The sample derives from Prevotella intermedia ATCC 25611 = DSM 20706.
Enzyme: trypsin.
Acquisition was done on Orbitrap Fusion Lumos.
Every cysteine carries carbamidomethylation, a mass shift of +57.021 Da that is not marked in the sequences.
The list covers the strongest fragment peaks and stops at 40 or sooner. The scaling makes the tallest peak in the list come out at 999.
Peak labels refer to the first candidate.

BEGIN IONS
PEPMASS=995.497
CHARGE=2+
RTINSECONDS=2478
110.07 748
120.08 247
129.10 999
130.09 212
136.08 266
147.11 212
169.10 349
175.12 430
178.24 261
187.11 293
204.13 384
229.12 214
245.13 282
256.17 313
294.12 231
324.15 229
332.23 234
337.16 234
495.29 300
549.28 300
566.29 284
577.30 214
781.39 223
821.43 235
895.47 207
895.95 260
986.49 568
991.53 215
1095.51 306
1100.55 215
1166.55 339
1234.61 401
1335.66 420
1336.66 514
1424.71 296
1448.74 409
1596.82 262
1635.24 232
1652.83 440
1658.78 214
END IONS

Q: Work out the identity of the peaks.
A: 147.11 y1; 204.13 y2; 332.23 y3; 495.29 y4; 1424.71 y12; 781.39 y13 2+; 187.11 b2; 566.29 b5; 1095.51 b9; 1166.55 b10; 1658.78 b14; 129.10 y1-H2O; 130.09 y1-NH3; 169.10 b2-H2O; 986.49 precursor-H2O 2+; 229.12 internal DL; 324.15 internal HW; 110.07 imm(H); 136.08 imm(Y)

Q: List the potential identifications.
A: SVIEHWDLDALTDYKGK [99%]
Likely interfering peptide: QAHGFLTNEAVMIATETR, 2+, precursor 995.00. Ions: 175.12 y1; 337.16 b3; 577.30 y5; 821.43 y7; 991.53 y9; 1234.61 y11; 1335.66 y12; 1448.74 y13; 1652.83 y15